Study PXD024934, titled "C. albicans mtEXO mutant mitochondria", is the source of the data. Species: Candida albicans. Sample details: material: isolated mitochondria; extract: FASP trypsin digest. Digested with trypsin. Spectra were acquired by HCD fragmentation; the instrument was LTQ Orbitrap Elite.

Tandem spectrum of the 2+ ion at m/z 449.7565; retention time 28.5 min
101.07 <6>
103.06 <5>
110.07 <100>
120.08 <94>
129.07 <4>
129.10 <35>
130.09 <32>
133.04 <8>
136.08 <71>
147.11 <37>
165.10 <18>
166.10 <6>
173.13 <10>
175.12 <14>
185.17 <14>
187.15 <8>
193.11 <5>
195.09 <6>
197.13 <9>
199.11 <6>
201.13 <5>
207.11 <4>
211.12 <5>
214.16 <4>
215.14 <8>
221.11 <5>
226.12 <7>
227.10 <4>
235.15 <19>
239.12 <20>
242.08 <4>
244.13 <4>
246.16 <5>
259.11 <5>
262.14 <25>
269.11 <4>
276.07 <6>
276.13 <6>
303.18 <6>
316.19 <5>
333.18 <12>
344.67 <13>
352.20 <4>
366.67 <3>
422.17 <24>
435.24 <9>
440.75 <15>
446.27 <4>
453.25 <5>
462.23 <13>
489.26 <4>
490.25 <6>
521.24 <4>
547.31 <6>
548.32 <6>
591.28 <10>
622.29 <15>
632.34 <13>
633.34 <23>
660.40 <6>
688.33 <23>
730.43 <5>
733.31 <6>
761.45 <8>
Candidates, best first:
* HTITIADK	99%
Molecular formula: C39H67N11O13
Calculated monoisotopic mass: 897.4920 Da
Precursor error: +7.2 ppm
Matched intensity: 39%
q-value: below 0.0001
Measured neutral mass: 897.498 Da
Matched peaks: 110.07 imm H; 129.10 y1-H2O; 130.09 y1-NH3; 147.11 y1; 211.12 a2; 221.11 b2-H2O; 239.12 b2; 244.13 y2-H2O; 262.14 y2; 316.19 int. TIT; 333.18 y3; 352.20 b3; 435.24 b4-H2O; 440.75 precursor-H2O²⁺; 446.27 y4; 453.25 b4; 547.31 y5; 548.32 b5-H2O; 660.40 y6; 761.45 y7